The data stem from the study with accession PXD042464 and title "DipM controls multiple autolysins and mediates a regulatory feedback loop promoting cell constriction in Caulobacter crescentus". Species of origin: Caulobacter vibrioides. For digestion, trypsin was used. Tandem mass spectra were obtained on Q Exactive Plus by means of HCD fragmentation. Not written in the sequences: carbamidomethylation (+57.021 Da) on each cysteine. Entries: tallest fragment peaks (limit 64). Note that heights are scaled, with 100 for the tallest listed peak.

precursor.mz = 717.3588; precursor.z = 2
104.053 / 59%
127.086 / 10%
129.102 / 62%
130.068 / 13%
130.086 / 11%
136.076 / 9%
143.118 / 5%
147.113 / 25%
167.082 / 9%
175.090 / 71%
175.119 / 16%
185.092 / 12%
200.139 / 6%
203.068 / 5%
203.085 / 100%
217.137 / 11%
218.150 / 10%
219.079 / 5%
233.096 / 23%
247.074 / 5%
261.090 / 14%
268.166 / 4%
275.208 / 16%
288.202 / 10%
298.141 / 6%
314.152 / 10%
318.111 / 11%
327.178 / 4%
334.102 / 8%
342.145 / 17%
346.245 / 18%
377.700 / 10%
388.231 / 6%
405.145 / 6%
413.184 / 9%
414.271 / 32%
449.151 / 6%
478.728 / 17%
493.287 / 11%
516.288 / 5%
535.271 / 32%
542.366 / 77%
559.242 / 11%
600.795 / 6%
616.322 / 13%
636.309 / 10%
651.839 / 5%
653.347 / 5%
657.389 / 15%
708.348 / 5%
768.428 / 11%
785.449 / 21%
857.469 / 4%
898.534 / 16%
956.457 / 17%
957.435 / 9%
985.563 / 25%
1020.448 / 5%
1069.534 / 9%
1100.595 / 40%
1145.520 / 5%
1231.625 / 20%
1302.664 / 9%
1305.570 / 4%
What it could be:
1. MAMDSLQDPVAKK 0.99
Molecular formula: C60H104N16O20S2
Monoisotopic mass: 1432.7054 Da
Mass error: -1.7 ppm
Share of listed intensity explained: 64%
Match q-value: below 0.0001
Protein match: Soluble lytic murein transglycosylase SdpA (sdpA, A0A0H3C7P1)
Measured neutral mass: 1432.703 Da
Annotated peaks: {"104.053": "M immonium", "129.102": "y1-H2O", "130.086": "y1-NH3", "147.113": "y1", "175.090": "a2", "200.139": "int(AK)", "203.068": "int(DS)", "203.085": "b2", "219.079": "int(MD-CO)", "247.074": "int(MD)", "268.166": "int(PVA)", "275.208": "y2", "318.111": "int(AMD)", "346.245": "y3", "405.145": "int(AMDS)", "449.151": "b4", "493.287": "y9 2+", "542.366": "y5", "616.322": "y11 2+", "651.839": "y12 2+", "657.389": "y6", "708.348": "prec-H2O 2+", "768.428": "y7-NH3", "785.449": "y7", "898.534": "y8", "985.563": "y9", "1100.595": "y10", "1231.625": "y11", "1302.664": "y12"}